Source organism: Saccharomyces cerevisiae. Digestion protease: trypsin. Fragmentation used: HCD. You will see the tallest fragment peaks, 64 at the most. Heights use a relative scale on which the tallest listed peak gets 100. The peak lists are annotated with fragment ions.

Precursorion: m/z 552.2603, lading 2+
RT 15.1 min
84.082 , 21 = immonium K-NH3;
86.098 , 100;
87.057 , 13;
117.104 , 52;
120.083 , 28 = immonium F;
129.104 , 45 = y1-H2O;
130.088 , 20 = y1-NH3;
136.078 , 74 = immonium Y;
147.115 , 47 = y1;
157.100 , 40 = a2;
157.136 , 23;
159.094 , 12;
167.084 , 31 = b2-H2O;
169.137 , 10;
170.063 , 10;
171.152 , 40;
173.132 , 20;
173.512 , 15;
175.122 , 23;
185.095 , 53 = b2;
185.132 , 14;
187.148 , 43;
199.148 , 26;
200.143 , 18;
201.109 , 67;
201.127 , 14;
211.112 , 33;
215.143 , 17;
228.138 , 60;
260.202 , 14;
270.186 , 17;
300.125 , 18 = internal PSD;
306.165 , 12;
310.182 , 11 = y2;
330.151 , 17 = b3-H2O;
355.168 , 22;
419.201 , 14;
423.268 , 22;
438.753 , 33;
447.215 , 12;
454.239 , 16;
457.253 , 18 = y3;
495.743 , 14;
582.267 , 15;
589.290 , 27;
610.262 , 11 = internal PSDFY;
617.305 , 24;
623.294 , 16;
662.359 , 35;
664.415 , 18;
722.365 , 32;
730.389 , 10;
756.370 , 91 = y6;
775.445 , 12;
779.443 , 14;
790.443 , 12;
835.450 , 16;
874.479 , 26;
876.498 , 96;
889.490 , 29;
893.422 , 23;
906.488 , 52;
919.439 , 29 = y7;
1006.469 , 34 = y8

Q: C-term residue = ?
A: Lysine (K)

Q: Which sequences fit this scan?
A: PSYPSDFYK [99%]

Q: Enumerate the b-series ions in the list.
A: b2.

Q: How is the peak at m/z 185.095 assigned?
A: Ion b2 is the peak at m/z 185.095: the first 2 residues (PS), charge 1+.